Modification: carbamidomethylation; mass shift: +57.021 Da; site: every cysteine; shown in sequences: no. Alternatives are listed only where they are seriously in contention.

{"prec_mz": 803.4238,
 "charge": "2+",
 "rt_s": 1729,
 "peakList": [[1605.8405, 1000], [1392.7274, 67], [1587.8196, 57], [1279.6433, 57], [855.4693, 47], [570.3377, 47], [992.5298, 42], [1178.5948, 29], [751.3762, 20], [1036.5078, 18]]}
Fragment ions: y5 570.3377 | y8 +GEV 855.4693 | y9 +H 992.5298 | y11 +GE 1178.5948 | y12 +T 1279.6433 | y13 +L 1392.7274 | b7 751.3762 | b10 +GEV 1036.5078 | parent 1605.8405
Call: NVLTGEHGEVPAVQR
Reliability: 90%
Other candidates: -
Modifications: none
Theoretical neutral mass: 1604.8271 Da
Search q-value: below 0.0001
Observed mass: 1604.833 Da

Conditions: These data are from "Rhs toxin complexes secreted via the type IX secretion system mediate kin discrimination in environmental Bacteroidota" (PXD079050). The sample under study is from Chryseobacterium nematophagum. Experimental condition: material: culture supernatant (secreted proteins); genotype: wild type; time: overnight culture; extract: TCA precipitation. The protease here was trypsin. The data come from timsTOF HT.